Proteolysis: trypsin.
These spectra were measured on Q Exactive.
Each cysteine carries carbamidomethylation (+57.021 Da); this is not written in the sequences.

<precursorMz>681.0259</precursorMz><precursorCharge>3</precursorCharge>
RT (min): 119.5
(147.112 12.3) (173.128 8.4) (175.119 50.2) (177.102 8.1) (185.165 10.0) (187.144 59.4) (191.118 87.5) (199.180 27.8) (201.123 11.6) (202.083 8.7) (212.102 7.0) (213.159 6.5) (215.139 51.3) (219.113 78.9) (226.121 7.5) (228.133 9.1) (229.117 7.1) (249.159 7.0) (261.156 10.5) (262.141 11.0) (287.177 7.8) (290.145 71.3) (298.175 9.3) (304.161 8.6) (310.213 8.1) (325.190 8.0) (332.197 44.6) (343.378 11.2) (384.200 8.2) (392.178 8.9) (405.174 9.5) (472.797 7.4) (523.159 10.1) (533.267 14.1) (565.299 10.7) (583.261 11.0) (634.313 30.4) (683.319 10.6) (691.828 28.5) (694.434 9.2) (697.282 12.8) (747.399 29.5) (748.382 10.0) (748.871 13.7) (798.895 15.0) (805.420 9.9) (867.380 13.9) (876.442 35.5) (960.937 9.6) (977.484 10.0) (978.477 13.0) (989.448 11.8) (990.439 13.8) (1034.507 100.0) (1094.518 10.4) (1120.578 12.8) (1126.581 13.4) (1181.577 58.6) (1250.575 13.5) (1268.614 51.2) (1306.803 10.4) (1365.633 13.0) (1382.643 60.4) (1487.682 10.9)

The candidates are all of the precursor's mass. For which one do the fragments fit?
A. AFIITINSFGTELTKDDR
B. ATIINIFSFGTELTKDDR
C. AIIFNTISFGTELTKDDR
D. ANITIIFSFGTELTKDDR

Candidate A, AFIITINSFGTELTKDDR.

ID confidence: near certain, 99%
Ion assignments: y9 at 1034.51 | a2 at 191.12 | b2 at 219.11 | y2 at 290.15 | y12 at 1382.64 | int IT-CO at 187.14 | y10 at 1181.58 | int IT at 215.14 | y11 at 1268.61 | y1 at 175.12 | b3 at 332.20 | y7 at 876.44 | y5 at 634.31 | y6 at 747.40 | y12++ at 691.83 | y14++ at 798.90 | y4 at 533.27 | y12-NH3 at 1365.63 | y12-NH3++ at 683.32 | y8 at 977.48 | y3 at 405.17 | int IN at 228.13 | int NS at 202.08